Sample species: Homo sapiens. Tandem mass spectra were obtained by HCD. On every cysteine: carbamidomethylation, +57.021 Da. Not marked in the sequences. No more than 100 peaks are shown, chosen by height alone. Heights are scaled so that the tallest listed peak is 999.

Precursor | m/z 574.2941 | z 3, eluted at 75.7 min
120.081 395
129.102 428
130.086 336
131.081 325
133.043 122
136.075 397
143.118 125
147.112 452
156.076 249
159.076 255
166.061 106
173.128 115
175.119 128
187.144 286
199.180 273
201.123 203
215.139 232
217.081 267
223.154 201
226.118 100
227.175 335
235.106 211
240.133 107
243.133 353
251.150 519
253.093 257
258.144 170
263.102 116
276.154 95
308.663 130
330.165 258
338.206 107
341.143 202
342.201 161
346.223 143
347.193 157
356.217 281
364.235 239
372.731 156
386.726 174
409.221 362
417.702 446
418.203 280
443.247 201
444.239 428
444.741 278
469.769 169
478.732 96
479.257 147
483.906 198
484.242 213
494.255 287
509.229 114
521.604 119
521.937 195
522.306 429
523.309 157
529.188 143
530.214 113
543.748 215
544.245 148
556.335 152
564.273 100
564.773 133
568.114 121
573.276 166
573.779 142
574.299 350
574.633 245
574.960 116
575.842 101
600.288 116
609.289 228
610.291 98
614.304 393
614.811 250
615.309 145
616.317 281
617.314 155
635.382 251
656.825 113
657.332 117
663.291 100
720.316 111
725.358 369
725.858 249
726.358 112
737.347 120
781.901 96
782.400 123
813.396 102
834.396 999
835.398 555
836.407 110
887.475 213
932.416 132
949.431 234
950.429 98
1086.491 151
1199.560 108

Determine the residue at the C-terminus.
Lysine, K.

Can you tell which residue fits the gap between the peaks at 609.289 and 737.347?
A difference of 128.058 is observed; it matches glutamine (Q), residue mass 128.059.

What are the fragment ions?
y1 +K = 147.112; y2 +E = 276.154; y3 +A = 347.193; y4 +F = 494.255; y5 +D = 609.289; y6 +Q = 737.347; y7 +P = 834.396; y7^2+ = 417.702; y8 +D = 949.431; y9 +H = 1086.491; y9^2+ = 543.748; y10 +I = 1199.560; y10^2+ = 600.288; y11^2+ +L = 656.825; y12^2+ +H = 725.358; y12^3+ = 483.906; y13^2+ +I = 781.901; y13^3+ = 521.604; b2 +SA = 159.076; b4 +IH = 409.221; b5 +L = 522.306; b6 +I = 635.382; b7^2+ +H = 386.726; b8 +D = 887.475; b8^2+ = 444.239; b11^2+ +PQD = 614.304; y1-18 = 129.102; y1-17 = 130.086; y2-18 = 258.144; y3-17 = 330.165; y6-17 = 720.316; y8-17 = 932.416; a2 = 131.081; int. LI-28 = 199.180; int. IH-28 = 223.154; int. PQ = 226.118; int. LI = 227.175; int. DF-28 = 235.106; int. IH = 251.150; int. HD = 253.093; int. DF = 263.102; int. DPQ = 341.143; int. IHL = 364.235; int. LIHD = 479.257; Imm-F = 120.081; y7^2+ isotope = 418.203; b8^2+ isotope = 444.741; y12^3+ isotope = 484.242; y13^3+ isotope = 521.937; b5 isotope = 523.309; y9^2+ isotope = 544.245; y5 isotope = 610.291; b11^2+ isotope = 614.811; b11^2+ 2nd isotope = 615.309; y11^2+ isotope = 657.332; y12^2+ isotope = 725.858; y12^2+ 2nd isotope = 726.358; y13^2+ isotope = 782.400; y7 isotope = 835.398; y7 2nd isotope = 836.407; y8 isotope = 950.429

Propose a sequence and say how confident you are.
- SAIHLIHDPQDFAEK - 0.99